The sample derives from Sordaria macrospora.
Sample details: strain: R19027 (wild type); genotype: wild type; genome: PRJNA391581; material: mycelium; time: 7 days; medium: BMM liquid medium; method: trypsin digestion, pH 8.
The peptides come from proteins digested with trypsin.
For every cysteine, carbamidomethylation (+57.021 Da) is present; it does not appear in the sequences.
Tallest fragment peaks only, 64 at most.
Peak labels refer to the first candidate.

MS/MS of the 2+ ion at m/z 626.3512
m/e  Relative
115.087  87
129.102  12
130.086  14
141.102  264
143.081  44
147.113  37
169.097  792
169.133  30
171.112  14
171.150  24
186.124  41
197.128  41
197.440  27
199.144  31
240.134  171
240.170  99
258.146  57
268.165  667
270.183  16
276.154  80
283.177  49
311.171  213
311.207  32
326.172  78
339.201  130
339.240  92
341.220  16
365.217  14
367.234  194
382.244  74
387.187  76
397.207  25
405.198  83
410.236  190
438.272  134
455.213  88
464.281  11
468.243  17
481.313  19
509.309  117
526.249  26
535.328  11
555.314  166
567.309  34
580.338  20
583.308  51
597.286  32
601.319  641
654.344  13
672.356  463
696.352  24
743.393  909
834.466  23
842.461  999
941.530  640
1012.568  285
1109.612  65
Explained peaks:
y1 +K	147.113
y2 +E	276.154
y3 +E	405.198
y5 +PV	601.319
y6 +A	672.356
y7 +A	743.393
y8 +V	842.461
y9 +V	941.530
y10 +A	1012.568
y11 +P	1109.612
y11++	555.314
b2 +AA	143.081
b3 +P	240.134
b4 +A	311.171
b5 +V	410.236
b6 +V	509.309
y1-H2O	129.102
y1-NH3	130.086
y2-H2O	258.146
y3-H2O	387.187
y5-H2O	583.308
y6-H2O	654.344
a2	115.087
a4	283.177
a5	382.244
a6	481.313
AP-CO internal	141.102
AP internal	169.097
PV-CO internal	169.133
AV internal	171.112
VV-CO internal	171.150
PV internal	197.128
VV internal	199.144
PAV internal	268.165
AVV internal	270.183
PVE internal	326.172
APAV internal	339.201
AVVA internal	341.220
PAVV internal	367.234
APVE internal	397.207
PAVVA internal	438.272
PVEE internal	455.213
Match: AAPAVVAAPVEEK - confident
PTMs: none
Mass error: +0.6 ppm
Matched intensity: 94%
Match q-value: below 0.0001
Taxon: Sordaria macrospora
Measured neutral mass: 1250.688 Da
Residues the ladder does not order: P9-V10